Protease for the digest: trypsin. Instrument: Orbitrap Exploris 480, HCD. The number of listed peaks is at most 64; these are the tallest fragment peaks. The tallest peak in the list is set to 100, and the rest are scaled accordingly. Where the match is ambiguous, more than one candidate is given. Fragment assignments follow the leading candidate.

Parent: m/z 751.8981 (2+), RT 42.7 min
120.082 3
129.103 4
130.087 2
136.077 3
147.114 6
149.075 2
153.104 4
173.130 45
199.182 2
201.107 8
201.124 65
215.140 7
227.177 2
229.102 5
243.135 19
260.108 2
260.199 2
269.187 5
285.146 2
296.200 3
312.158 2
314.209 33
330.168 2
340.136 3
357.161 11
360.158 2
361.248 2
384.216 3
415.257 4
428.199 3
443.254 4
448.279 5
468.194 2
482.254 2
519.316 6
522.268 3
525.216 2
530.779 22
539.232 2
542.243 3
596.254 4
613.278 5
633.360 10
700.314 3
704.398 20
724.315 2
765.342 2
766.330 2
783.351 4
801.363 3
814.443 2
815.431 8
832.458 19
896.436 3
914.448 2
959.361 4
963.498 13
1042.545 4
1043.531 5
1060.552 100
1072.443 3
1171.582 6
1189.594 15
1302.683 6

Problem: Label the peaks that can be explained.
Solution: 147.114: y1; 260.199: y2; 361.248: y3; 448.279: y4; 519.316: y5; 633.360: y6; 704.398: y7; 832.458: y8; 963.498: y9; 482.254: y9^2; 1060.552: y10; 530.779: y10^2; 1189.594: y11; 1302.683: y12; 201.124: b2; 314.209: b3; 443.254: b4; 129.103: y1-H2O; 130.087: y1-NH3; 814.443: y8-H2O; 815.431: y8-NH3; 1042.545: y10-H2O; 1043.531: y10-NH3; 522.268: y10-NH3^2; 1171.582: y11-H2O; 296.200: b3-H2O; 173.130: a2; 415.257: a4; 199.182: int(LL-CO); 201.107: int(PM-CO); 215.140: int(TI); 227.177: int(LL); 229.102: int(PM); 243.135: int(LE); 260.108: int(MQ); 357.161: int(PMQ); 428.199: int(PMQA); 542.243: int(PMQAN); 613.278: int(PMQANA)

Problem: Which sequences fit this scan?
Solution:
* SLLEPMQANASTIK - 99%

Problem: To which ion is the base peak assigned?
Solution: Assignment for m/z 1060.552: y10, i.e. the last 10 residues (PMQANASTIK), charge 1+.

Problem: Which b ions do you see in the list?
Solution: b2, b3 and b4.

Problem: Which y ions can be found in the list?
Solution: y1, y2, y3, y4, y5, y6, y7, y8, y9, y10, y11 and y12.